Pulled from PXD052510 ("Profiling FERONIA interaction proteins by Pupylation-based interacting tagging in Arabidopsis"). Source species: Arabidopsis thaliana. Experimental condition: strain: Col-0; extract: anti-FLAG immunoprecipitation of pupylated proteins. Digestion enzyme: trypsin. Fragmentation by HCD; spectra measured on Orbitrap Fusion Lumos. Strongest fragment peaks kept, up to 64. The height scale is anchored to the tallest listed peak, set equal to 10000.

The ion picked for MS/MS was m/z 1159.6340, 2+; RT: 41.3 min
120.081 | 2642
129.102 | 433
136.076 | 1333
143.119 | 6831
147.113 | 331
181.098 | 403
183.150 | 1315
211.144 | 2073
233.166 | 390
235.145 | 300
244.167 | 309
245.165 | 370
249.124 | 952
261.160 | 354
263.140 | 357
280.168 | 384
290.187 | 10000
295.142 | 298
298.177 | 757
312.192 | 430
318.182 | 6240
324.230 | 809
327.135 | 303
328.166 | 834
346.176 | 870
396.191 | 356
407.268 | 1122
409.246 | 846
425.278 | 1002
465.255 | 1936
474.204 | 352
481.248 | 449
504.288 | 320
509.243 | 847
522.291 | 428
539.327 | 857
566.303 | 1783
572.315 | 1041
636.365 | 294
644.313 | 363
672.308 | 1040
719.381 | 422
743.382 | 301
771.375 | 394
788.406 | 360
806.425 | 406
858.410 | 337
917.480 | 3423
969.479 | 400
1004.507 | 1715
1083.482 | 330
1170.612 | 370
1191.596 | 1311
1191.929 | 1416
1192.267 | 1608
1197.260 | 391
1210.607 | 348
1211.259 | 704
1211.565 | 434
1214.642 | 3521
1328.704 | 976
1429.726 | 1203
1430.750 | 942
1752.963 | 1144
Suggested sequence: [Carbamidomethyl]-LFFTPLLTNPLSPTFYYVK, likely, 75%
Observed mass: 2317.253 Da
Labelled peaks: 120.081 = imm(F) | 129.102 = y1-H2O | 136.076 = imm(Y) | 143.119 = a1 | 147.113 = y1 | 183.150 = internal PL-CO | 211.144 = internal PL | 235.145 = internal YV-CO | 249.124 = internal FT | 263.140 = internal YV | 280.168 = internal PLS-H2O | 290.187 = a2 | 295.142 = internal FF | 298.177 = internal PLS | 312.192 = internal TPL | 318.182 = b2 | 324.230 = internal PLL | 327.135 = internal YY | 328.166 = internal FTP-H2O | 346.176 = internal FTP | 396.191 = internal FFT | 409.246 = y3 | 425.278 = internal TPLL | 465.255 = b3 | 474.204 = internal FYY | 509.243 = internal PTFY | 566.303 = b4 | 572.315 = y4 | 672.308 = internal PTFYY | 719.381 = y5 | 771.375 = internal PTFYYV | 917.480 = y7 | 1004.507 = y8 | 1214.642 = y10 | 1328.704 = y11 | 1429.726 = y12 | 1752.963 = y15